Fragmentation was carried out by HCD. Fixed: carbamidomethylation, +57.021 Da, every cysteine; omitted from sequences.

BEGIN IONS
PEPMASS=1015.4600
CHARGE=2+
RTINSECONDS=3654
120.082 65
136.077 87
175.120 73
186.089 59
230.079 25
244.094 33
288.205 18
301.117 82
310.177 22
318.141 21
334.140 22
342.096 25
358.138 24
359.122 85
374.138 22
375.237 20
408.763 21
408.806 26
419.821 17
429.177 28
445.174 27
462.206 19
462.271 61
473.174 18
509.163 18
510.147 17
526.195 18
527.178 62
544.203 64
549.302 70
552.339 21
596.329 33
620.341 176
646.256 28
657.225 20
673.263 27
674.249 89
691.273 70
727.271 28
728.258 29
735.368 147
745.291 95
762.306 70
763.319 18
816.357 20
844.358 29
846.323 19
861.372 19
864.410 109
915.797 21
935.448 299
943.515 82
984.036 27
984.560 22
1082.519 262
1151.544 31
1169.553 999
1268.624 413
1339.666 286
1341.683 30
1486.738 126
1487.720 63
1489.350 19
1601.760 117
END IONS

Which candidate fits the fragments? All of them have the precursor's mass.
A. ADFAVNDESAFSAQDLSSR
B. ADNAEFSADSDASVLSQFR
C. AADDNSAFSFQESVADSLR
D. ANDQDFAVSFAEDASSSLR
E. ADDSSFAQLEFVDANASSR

Best fit: D
The counts of b and y ions that match are 3 for A, 2 for B, 3 for C, 22 for D and 1 for E.

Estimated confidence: high
Fragment assignments: 1169.553 [y11], 1268.624 [y12], 935.448 [y9], 1339.666 [y13], 1082.519 [y10], 620.341 [y6], 735.368 [y7], 1486.738 [y14], 1601.760 [y15], 864.410 [y8], 745.291 [b7-17], 674.249 [b6-17], 359.122 [int DQD], 301.117 [b3], 175.120 [y1], 691.273 [b6], 549.302 [y5], 762.306 [b7], 120.082 [Imm-F], 544.203 [b5], 527.178 [b5-17], 462.271 [y4], 186.089 [b2], 244.094 [int DQ], 1151.544 [y11-18], 844.358 [b8-17], 429.177 [b4], 673.263 [b6-18], 230.079 [int ND], 358.138 [int NDQ], 334.140 [int DFA], 375.237 [y3], 861.372 [b8], 288.205 [y2], 526.195 [b5-18]